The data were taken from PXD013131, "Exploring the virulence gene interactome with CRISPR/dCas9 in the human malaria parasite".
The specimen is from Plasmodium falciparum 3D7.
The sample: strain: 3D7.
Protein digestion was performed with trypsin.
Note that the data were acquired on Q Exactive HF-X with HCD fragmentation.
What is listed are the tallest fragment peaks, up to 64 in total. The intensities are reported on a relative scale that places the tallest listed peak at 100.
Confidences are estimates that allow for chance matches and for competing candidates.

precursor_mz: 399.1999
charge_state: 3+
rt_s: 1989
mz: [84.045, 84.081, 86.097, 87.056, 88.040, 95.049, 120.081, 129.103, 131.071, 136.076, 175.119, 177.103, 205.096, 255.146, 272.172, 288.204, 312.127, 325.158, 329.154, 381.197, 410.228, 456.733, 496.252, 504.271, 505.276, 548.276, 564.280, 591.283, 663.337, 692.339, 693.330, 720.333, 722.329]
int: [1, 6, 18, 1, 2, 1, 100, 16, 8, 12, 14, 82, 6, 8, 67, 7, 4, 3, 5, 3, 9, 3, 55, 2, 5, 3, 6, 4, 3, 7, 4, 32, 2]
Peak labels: 84.045 is Imm-E-H2O; 88.040 is Imm-D; 120.081 is Imm-F; 136.076 is Imm-Y; 175.119 is y1; 177.103 is a2; 205.096 is b2; 255.146 is y2-NH3; 272.172 is y2; 410.228 is y6++; 496.252 is y8++; 564.280 is y4
Best hit: GFGDRVYEPR
Match probability: 0.99
Modifications: none
Share of listed intensity explained: 72%
Cleavages seen: 5 of 9
From protein: DNA/RNA-binding protein ALBA1 (ALBA1, Q8IAX8)
Protein's organism: Plasmodium falciparum
Precursor neutral mass: 1194.578 Da